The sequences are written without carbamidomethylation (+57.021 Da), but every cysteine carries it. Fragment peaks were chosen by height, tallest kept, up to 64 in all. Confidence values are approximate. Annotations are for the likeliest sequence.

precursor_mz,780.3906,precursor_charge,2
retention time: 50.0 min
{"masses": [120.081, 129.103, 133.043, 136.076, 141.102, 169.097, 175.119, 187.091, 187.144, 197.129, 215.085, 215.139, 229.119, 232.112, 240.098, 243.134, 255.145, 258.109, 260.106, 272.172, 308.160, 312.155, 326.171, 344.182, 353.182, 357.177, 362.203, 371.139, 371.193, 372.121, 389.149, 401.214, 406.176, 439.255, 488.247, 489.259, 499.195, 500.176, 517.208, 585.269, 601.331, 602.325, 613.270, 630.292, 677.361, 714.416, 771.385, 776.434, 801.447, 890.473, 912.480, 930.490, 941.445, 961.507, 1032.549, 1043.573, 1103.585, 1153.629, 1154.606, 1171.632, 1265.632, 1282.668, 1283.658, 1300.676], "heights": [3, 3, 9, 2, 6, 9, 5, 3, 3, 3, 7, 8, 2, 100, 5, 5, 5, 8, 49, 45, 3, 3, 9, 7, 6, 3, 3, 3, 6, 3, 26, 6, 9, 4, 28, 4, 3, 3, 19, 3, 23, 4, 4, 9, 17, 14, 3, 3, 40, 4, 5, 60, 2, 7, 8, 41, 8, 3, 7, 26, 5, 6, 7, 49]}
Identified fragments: 175.119 is y1 +R | 272.172 is y2 +P | 401.214 is y3 +E | 488.247 is y4 +S | 601.331 is y5 +I | 714.416 is y6 +L | 801.447 is y7 +S | 930.490 is y8 +E | 1043.573 is y9 +L | 1171.632 is y10 +Q | 1300.676 is y11 +E | 260.106 is b2 +CV | 389.149 is b3 +E | 517.208 is b4 +Q | 630.292 is b5 +L | 255.145 is y2-NH3 | 912.480 is y8-H2O | 1153.629 is y10-H2O | 1154.606 is y10-NH3 | 1282.668 is y11-H2O | 1283.658 is y11-NH3 | 371.139 is b3-H2O | 499.195 is b4-H2O | 500.176 is b4-NH3 | 613.270 is b5-NH3 | 941.445 is b8-H2O | 133.043 is a1 | 232.112 is a2 | 771.385 is prec-H2O^2+ | 229.119 is VE internal | 240.098 is EQ-H2O internal | 258.109 is EQ internal | 353.182 is EQL-H2O internal | 357.177 is VEQ internal | 371.193 is EQL internal | 602.325 is y5 M+1
Proposed sequence: CVEQLESLISEPR
Confidence in the match: 99%
Elemental formula: C65H110N18O24S
Calculated monoisotopic mass: 1558.7661 Da
Matched intensity: 81%
Cleavages seen: 11 of 12
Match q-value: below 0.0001
Taxon: Photorhabdus laumondii
Precursor neutral mass: 1558.767 Da
Probable co-eluting peptide: EITIAAANVPAFSAGK [z=2] - 243.134 is b2 | 344.182 is b3 | 362.203 is y4 | 677.361 is y7 | 776.434 is y8 | 890.473 is y9 | 961.507 is y10 | 1032.549 is y11 | 1103.585 is y12

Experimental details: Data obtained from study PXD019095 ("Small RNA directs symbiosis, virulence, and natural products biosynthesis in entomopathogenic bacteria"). The sample derives from Photorhabdus laumondii. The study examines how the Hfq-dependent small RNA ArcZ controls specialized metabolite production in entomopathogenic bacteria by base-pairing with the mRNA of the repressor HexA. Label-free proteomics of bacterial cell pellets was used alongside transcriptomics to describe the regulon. Protein digestion was performed with trypsin. Spectra were acquired on Q Exactive.